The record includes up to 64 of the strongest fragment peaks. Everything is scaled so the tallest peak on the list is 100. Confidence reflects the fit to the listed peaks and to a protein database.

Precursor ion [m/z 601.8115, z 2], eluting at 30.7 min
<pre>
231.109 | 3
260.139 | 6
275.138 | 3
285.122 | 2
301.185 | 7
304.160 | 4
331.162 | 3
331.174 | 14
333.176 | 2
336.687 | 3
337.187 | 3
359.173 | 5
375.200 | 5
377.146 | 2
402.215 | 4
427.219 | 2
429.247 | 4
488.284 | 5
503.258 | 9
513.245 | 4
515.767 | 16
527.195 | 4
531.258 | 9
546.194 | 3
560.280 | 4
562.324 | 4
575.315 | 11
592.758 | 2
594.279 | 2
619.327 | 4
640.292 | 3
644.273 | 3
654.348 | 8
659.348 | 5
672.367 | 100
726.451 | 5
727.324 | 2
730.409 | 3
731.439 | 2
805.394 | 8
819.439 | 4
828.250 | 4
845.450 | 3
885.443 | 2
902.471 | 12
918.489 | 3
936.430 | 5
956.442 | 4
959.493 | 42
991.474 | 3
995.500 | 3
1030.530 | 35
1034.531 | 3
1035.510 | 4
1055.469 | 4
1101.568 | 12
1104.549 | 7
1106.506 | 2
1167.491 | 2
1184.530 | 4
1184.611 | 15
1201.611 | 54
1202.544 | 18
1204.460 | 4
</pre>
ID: TAAGT[Dehydrated]FPSIAER (confidence 90%)
Calculated mass: 1201.6091 Da | Mass error: -0.6 ppm | Bond coverage: 10 of 11 | Source protein: OAR protein (CCNA_00974, A0A0H3C6X0) | Location: 461-472 | Protein's organism: Caulobacter vibrioides | Precursor neutral mass: 1201.608 Da | Residues the ladder does not order: E11-R12
Peak identities:
<pre>
231.109 | 3 [unassigned]
260.139 | 6 [unassigned]
275.138 | 3 [unassigned]
285.122 | 2 [unassigned]
301.185 | 7 [unassigned]
304.160 | 4 [y2]
331.162 | 3 [unassigned]
331.174 | 14 [unassigned]
333.176 | 2 [unassigned]
336.687 | 3 [y6++]
337.187 | 3 [unassigned]
359.173 | 5 [internal AGT[Dehydrated]F]
375.200 | 5 [y3]
377.146 | 2 [unassigned]
402.215 | 4 [unassigned]
427.219 | 2 [unassigned]
429.247 | 4 [unassigned]
488.284 | 5 [y4]
503.258 | 9 [a6]
513.245 | 4 [b6-H2O]
515.767 | 16 [y10++]
527.195 | 4 [unassigned]
531.258 | 9 [b6]
546.194 | 3 [unassigned]
560.280 | 4 [unassigned]
562.324 | 4 [unassigned]
575.315 | 11 [y5]
592.758 | 2 [unassigned]
594.279 | 2 [unassigned]
619.327 | 4 [unassigned]
640.292 | 3 [unassigned]
644.273 | 3 [unassigned]
654.348 | 8 [unassigned]
659.348 | 5 [unassigned]
672.367 | 100 [y6]
726.451 | 5 [unassigned]
727.324 | 2 [unassigned]
730.409 | 3 [unassigned]
731.439 | 2 [unassigned]
805.394 | 8 [unassigned]
819.439 | 4 [y7]
828.250 | 4 [unassigned]
845.450 | 3 [unassigned]
885.443 | 2 [y8-NH3]
902.471 | 12 [y8]
918.489 | 3 [unassigned]
936.430 | 5 [unassigned]
956.442 | 4 [unassigned]
959.493 | 42 [y9]
991.474 | 3 [unassigned]
995.500 | 3 [unassigned]
1030.530 | 35 [y10]
1034.531 | 3 [unassigned]
1035.510 | 4 [unassigned]
1055.469 | 4 [unassigned]
1101.568 | 12 [y11]
1104.549 | 7 [unassigned]
1106.506 | 2 [unassigned]
1167.491 | 2 [unassigned]
1184.530 | 4 [unassigned]
1184.611 | 15 [unassigned]
1201.611 | 54 [unassigned]
1202.544 | 18 [unassigned]
1204.460 | 4 [unassigned]
</pre>

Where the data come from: Biological source: Caulobacter vibrioides NA1000. Sample conditions: strain: NA1000; material: whole cells. Proteins were proteolysed with trypsin. The data come from timsTOF Pro.